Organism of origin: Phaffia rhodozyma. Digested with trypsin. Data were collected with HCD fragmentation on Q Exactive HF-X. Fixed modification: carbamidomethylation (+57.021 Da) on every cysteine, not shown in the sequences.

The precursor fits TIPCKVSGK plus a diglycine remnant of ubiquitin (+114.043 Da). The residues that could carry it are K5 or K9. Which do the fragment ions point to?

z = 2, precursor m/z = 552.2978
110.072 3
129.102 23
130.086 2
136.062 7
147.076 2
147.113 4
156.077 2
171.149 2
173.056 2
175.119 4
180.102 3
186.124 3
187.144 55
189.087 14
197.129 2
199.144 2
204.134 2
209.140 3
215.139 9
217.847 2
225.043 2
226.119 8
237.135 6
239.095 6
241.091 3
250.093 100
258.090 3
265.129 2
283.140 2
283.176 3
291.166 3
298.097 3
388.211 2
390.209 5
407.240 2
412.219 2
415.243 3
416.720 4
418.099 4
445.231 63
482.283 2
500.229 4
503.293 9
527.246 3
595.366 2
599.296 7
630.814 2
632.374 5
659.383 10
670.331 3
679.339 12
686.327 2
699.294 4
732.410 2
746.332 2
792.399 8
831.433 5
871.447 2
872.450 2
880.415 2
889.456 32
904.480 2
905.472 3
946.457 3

The signal assigned to y(1) at 147.113, y(2) at 204.134 and y(3) at 291.166 is compatible with K5 and not with K9. The modified site is K5, giving TIPCK(gg)VSGK.

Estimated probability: 0.99
Peak annotations: 129.10 y(1)-H2O, 130.09 y(1)-NH3, 147.11 y(1), 186.12 y(2)-H2O, 187.14 a(2), 197.13 b(2)-H2O, 204.13 y(2), 215.14 b(2), 291.17 y(3), 445.23 y(7)^2, 500.23 internal-PCK(gg), 599.30 internal-PCK(gg)V, 632.37 y(5), 686.33 internal-PCK(gg)VS, 792.40 y(6), 871.45 y(7)-H2O, 872.45 y(7)-H2O+i, 889.46 y(7)